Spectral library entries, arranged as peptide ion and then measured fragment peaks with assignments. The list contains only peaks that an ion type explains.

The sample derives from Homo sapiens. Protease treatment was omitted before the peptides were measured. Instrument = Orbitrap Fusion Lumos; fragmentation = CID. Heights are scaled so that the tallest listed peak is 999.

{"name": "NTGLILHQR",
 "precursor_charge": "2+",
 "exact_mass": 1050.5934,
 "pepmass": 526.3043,
 "mz_values": [175.1184,199.0712,216.0977,255.1080,273.1188,303.1771,333.7045,358.2090,368.1915,369.1766,386.2035,390.2474,418.7583,440.2363,469.2815,471.2914,481.2784,482.2602,499.2897,553.3200,594.3580,595.3474,612.3705,666.4044,749.4323,779.4894,836.5091],
 "intensity_values": [34,73,242,84,194,333,35,116,85,79,224,39,413,746,204,34,122,150,129,999,122,85,72,925,200,170,419],
 "label": ["y1","b2-NH3","b2","b3-H2O","b3","y2","y5^2","a4","b4-H2O","b4-NH3","b4","y6^2","y7^2","y3","y8^2","a5","b5-H2O","b5-NH3","b5","y4","b6-H2O","b6-NH3","b6","y5","b7","y6","y7"]}
Posterior probability: 0.99

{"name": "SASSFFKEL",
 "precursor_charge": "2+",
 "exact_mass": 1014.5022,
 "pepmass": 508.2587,
 "mz_values": [159.0760,243.1335,315.1295,389.2388,420.2179,429.2241,433.7058,442.7116,462.1980,480.2098,536.3073,609.2660,627.2766,683.3740,755.3700,857.4406,884.4167],
 "intensity_values": [105,312,140,325,822,214,137,164,243,177,887,213,205,558,272,993,999],
 "label": ["b2","y2-H2O","b4-H2O","y3","y7-H2O^2","y7^2","b8-H2O^2","b8^2","b5-H2O","b5","y4","b6-H2O","b6","y5","b7","y7","b8"]}
Posterior probability: 0.99

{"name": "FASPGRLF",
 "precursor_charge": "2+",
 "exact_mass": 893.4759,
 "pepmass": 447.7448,
 "mz_values": [166.0862,191.1177,219.1126,288.1335,295.1758,306.1444,329.6867,338.6919,365.2046,492.2931,589.3453,658.3665,676.3774],
 "intensity_values": [20,112,165,24,105,188,999,251,25,67,403,23,375],
 "label": ["y1","a2","b2","b3-H2O","y5^2","b3","y6-H2O^2","y6^2","b7^2","y4","y5","y6-H2O","y6"]}
Posterior probability: 0.95

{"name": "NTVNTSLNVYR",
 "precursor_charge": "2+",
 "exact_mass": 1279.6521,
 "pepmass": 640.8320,
 "mz_values": [216.0975,297.1558,315.1656,338.1822,429.2096,437.2498,524.2806,530.2567,551.2935,664.3784,712.3612,713.3518,730.3748,751.4088,852.4557,925.4725,926.4620,943.4847,948.4897,966.5004,1048.5388,1065.5667],
 "intensity_values": [138,95,144,262,63,57,89,65,228,158,71,65,48,264,267,93,78,144,162,999,70,262],
 "label": ["b2","b3-H2O","b3","y2","b4","y3","y9-H2O^2","b5","y4","y5","b7-H2O","b7-NH3","b7","y6","y7","b9-H2O","b9-NH3","b9","y8-H2O","y8","y9-NH3","y9"]}
Posterior probability: 0.99

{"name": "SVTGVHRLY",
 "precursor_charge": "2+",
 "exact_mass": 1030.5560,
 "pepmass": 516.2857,
 "mz_values": [159.1127,187.1072,327.1662,369.2058,414.2305,423.2343,425.7481,451.2676,581.3033,588.3252,744.4148],
 "intensity_values": [101,77,102,146,143,999,370,139,86,529,228],
 "label": ["a2","b2","b4-H2O","b7^2","y7-H2O^2","y7^2","b8^2","y3","b6","y4","y6"]}
Posterior probability: 0.99